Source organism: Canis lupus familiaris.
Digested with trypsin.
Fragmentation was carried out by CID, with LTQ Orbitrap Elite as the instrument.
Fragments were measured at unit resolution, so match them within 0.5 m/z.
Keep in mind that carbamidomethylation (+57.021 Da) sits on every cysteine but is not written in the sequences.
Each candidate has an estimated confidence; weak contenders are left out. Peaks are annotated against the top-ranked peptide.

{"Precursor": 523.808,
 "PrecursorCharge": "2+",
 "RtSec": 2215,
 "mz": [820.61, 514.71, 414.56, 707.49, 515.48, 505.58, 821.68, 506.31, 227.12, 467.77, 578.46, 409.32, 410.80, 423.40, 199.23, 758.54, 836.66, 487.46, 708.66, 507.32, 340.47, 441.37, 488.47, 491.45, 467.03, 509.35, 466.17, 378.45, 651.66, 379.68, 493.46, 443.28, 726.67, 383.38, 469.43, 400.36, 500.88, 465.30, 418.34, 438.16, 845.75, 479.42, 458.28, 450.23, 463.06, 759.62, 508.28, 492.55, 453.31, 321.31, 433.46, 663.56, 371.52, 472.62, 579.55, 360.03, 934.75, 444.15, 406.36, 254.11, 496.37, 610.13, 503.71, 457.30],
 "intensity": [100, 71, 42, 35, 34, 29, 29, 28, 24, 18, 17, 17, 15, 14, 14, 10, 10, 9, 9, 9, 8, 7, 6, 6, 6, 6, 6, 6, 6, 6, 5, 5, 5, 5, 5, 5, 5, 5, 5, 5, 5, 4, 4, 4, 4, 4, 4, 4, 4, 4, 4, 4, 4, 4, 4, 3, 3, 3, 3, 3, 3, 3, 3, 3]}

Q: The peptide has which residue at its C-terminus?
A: That is lysine (K).

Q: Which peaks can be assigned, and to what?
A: 820.61 y8, 514.71 p-H2O^2, 707.49 y7, 821.68 y8 M+1, 578.46 y6, 410.80 y8^2, 199.23 a2, 708.66 y7 M+1, 340.47 b3, 441.37 a4, 491.45 y5, 378.45 y4, 726.67 b7, 469.43 b4, 321.31 y3, 579.55 y6 M+1

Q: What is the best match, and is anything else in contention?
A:
1. LLLESIGSSK	99%

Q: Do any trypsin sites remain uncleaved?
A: No, none.

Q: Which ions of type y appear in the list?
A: y3, y4, y5, y6, y7 and y8.

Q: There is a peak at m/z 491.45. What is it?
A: What appears at m/z 491.45 is y5, namely the last 5 residues (IGSSK), charge 1+.